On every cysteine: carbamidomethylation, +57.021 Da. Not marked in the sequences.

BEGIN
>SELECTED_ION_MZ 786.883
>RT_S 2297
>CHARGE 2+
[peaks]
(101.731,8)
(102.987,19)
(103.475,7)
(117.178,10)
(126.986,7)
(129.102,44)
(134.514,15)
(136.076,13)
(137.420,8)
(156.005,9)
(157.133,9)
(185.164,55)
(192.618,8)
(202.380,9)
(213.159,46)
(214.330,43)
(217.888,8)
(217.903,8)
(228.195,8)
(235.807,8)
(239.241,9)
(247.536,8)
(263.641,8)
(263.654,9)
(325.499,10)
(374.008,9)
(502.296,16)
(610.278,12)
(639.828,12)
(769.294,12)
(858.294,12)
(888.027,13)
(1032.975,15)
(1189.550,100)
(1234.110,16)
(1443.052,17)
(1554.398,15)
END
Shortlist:
1. VLGNPSNEEMNAK(+42.01)K 0.60
2. something else 0.40
Neutral mass: 1571.751 Da
Peak assignments: [(502.296, "y4"), (1189.550, "y10"), (213.159, "b2"), (129.102, "y1-H2O"), (185.164, "a2")]

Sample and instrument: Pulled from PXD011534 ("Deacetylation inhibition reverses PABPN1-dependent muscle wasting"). The sample originates from Mus musculus. The study asks how reduced PABPN1 levels cause muscle wasting by comparing proteome and acetylome of mouse muscles expressing shRNA against PABPN1 with control muscles. Acetylated peptides were enriched with anti-acetyl-lysine beads and analysed alongside total proteomes. Experimental condition: genotype: PABPN1 knockdown (shRNA); extract: acetyl-lysine peptide enrichment. Digestion of the proteins employed trypsin. Mass spectrometer: Q Exactive.